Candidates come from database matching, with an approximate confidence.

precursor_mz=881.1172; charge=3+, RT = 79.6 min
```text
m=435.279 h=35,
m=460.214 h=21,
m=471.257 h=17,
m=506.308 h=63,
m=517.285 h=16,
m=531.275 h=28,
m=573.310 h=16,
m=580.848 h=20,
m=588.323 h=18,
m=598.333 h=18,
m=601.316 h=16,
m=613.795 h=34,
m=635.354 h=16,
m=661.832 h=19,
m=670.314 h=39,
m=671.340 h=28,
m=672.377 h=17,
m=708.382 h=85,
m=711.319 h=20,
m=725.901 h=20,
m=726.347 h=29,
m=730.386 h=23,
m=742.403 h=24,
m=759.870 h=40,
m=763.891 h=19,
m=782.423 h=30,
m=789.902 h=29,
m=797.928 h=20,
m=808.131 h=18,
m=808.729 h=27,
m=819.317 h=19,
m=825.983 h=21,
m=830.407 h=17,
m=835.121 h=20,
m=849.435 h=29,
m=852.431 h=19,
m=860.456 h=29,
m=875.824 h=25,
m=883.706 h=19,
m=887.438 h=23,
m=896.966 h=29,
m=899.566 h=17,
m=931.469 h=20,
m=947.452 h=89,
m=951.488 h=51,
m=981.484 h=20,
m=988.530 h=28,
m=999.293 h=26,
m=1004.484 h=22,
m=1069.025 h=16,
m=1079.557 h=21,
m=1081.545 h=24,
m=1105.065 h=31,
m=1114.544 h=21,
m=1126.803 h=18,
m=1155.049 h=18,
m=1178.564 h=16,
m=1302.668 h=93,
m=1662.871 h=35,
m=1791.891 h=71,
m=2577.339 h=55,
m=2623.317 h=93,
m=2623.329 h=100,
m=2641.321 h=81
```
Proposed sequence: NRDVLFSDLIELM[+15.9949]QTSEQAFLR (high)
Molecular formula: C115H185N31O38S
Precursor error: +3.0 ppm
Intensity explained: 39%
Bond coverage: 10 of 21
Protein match: Myosin IF (MYO1F, F1MMC7)
Taxon: Bos taurus
Precursor neutral mass: 2640.330 Da
What each peak is:
1302.668,b11
947.452,b8
708.382,b12++
2641.321,p
1791.891,b15
506.308,y4
951.488,y8
435.279,y3
613.795,y10++
726.347,y12-NH3++
531.275,y9-H2O++
887.438,b15-H2O++
1004.484,b17++
1079.557,y9
931.469,b16-NH3++
661.832,y11-NH3++
598.333,b5

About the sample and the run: This one is from Bos taurus. Conditions of this sample: material: feces; setting: rewilded free-ranging herd, forest and coastal foraging; extract: microbial cell protein, in-gel tryptic digest. Cleaved with trypsin. Instrument used: timsTOF Pro.